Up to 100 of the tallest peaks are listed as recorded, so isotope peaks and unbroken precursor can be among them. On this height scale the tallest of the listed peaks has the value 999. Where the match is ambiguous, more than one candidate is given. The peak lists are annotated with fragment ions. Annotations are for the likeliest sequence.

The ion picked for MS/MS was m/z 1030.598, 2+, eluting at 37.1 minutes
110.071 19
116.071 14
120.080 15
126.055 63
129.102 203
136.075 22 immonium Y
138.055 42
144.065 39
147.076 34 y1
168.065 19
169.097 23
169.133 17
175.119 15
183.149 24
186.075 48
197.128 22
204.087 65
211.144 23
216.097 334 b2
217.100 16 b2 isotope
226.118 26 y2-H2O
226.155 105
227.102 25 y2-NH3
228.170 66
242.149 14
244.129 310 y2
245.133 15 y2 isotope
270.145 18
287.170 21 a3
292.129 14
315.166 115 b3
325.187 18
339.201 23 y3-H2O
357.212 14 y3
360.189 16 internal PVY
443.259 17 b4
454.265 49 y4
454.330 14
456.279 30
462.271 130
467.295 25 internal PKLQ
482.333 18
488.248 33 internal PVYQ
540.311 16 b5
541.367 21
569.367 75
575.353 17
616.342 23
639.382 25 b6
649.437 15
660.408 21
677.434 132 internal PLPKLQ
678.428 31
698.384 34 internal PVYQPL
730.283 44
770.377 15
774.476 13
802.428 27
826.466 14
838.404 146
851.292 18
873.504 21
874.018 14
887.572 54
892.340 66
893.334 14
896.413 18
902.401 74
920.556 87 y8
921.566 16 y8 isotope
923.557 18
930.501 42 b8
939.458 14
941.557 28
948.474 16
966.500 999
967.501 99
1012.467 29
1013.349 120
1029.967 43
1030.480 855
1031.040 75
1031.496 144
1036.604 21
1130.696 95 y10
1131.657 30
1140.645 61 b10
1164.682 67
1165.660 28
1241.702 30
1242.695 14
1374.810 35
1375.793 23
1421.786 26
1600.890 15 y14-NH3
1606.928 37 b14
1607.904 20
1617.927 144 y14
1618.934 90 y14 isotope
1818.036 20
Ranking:
- TNVKPVYQPLPKLQPLPQ 99%
Modified residues: none
Explained intensity: 29%
Backbone bonds with an ion: 11 of 17
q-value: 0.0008
Taxon: Diaphorina citri
Neutral mass: 2059.181 Da
Order not fixed by the main ion series: T1-N2, Y7-Q8, P9-L10, P11-Q14

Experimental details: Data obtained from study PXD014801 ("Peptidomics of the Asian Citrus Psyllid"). Organism of origin: Diaphorina citri. Keep in mind that nobody digested this sample with a protease before measuring it. Run on Orbitrap Fusion Lumos.